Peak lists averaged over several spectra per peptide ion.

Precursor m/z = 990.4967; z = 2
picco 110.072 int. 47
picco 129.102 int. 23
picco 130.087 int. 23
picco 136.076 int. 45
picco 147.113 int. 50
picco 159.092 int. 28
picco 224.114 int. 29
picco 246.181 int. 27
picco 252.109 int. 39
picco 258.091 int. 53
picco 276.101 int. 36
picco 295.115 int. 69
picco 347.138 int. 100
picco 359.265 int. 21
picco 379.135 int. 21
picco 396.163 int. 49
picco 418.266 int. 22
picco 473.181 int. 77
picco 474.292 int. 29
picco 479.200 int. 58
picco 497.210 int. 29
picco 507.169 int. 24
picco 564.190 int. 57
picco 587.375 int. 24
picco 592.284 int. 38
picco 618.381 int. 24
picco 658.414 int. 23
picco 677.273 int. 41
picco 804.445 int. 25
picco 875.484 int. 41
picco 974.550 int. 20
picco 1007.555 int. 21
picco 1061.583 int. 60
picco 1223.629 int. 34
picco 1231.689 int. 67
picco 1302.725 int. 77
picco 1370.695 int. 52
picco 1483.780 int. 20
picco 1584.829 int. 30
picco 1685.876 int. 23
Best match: [Carbamyl]-NHTTIFSEWYALDLVK
Assignment confidence: 99%
PTMs: carbamylation on the N-terminus
Molecular formula: C92H134N22O27
Monoisotopic mass: 1978.9789 Da
Explained intensity: 51%
Cleavages seen: 12 of 15
From protein: Succinate dehydrogenase flavoprotein subunit (sdhA, P0AC41)
Species: Escherichia coli
Order not shown by the fragments: N1-H2, S7-E8, W9-Y10
Peak assignments:
picco 110.072 int. 47 <imm H>
picco 129.102 int. 23 <y1-H2O>
picco 130.087 int. 23 <y1-NH3>
picco 136.076 int. 45 <imm Y>
picco 147.113 int. 50 <y1>
picco 159.092 int. 28 <imm W>
picco 224.114 int. 29 <?>
picco 246.181 int. 27 <y2>
picco 252.109 int. 39 <?>
picco 258.091 int. 53 <?>
picco 276.101 int. 36 <?>
picco 295.115 int. 69 <b2>
picco 347.138 int. 100 <?>
picco 359.265 int. 21 <y3>
picco 379.135 int. 21 <b3-NH3>
picco 396.163 int. 49 <b3>
picco 418.266 int. 22 <?>
picco 473.181 int. 77 <?>
picco 474.292 int. 29 <y4>
picco 479.200 int. 58 <b4-H2O>
picco 497.210 int. 29 <b4>
picco 507.169 int. 24 <?>
picco 564.190 int. 57 <?>
picco 587.375 int. 24 <y5>
picco 592.284 int. 38 <b5-H2O>
picco 618.381 int. 24 <?>
picco 658.414 int. 23 <y6>
picco 677.273 int. 41 <?>
picco 804.445 int. 25 <y7-NH3>
picco 875.484 int. 41 <?>
picco 974.550 int. 20 <?>
picco 1007.555 int. 21 <y8>
picco 1061.583 int. 60 <?>
picco 1223.629 int. 34 <y10>
picco 1231.689 int. 67 <?>
picco 1302.725 int. 77 <?>
picco 1370.695 int. 52 <y11>
picco 1483.780 int. 20 <y12>
picco 1584.829 int. 30 <y13>
picco 1685.876 int. 23 <y14>

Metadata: Species: Escherichia coli. Fragmentation technique: HCD.